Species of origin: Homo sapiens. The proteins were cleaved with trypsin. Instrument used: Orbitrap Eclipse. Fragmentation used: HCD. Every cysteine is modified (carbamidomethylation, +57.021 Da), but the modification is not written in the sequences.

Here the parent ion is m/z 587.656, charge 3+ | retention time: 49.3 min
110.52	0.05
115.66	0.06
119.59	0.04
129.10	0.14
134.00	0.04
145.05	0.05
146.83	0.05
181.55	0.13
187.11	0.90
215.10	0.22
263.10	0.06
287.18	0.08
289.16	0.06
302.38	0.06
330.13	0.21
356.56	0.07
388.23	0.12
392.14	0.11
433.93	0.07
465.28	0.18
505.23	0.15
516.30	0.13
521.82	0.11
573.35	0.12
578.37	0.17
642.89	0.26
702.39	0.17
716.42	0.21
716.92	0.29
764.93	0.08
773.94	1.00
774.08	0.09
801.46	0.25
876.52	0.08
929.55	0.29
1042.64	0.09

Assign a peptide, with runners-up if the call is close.
DVDFELIKVEGKVGGR (almost certain)

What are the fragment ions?
187.11	a2
215.10	b2
263.10	internal-DF
287.18	y6++
289.16	y3
330.13	b3
388.23	y4
392.14	internal-DFE
465.28	y9++
505.23	internal-DFEL
516.30	y14+++
521.82	y10++
573.35	y6
578.37	y11++
642.89	y12++
702.39	y7
716.42	y13++
716.92	y13++ isotope
764.93	y14-H2O++
773.94	y14++
801.46	y8
929.55	y9
1042.64	y10